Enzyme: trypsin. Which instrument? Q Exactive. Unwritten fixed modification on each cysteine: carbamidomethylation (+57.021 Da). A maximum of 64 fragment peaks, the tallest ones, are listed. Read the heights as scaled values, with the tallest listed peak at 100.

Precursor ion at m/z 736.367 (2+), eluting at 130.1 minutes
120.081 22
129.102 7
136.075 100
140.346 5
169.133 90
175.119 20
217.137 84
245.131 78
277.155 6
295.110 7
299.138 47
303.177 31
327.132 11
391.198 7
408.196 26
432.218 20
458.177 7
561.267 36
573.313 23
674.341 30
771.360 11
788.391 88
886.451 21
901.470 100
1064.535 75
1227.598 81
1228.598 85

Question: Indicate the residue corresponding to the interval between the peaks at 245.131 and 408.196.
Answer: For a gap of 163.065, the match is tyrosine (Y), with residue mass 163.063.

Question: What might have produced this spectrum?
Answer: LMYYLNLEEQR (prob. 0.99)

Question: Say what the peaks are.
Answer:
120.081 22 unknown
129.102 7 unknown
136.075 100 imm Y
140.346 5 unknown
169.133 90 unknown
175.119 20 y1
217.137 84 a2
245.131 78 b2
277.155 6 internal-YL
295.110 7 internal-MY
299.138 47 internal-YY-CO
303.177 31 y2
327.132 11 internal-YY
391.198 7 internal-YLN
408.196 26 b3
432.218 20 y3
458.177 7 internal-MYY
561.267 36 y4
573.313 23 unknown
674.341 30 y5
771.360 11 y6-NH3
788.391 88 y6
886.451 21 unknown
901.470 100 y7
1064.535 75 y8
1227.598 81 y9
1228.598 85 y9 iso1

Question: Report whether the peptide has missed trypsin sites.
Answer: None.

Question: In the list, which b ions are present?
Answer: b2 and b3.

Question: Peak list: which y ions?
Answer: y1, y2, y3, y4, y5, y6, y7, y8 and y9.

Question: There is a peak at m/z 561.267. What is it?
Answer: m/z 561.267 represents y4, namely the last 4 residues (EEQR), charge 1+.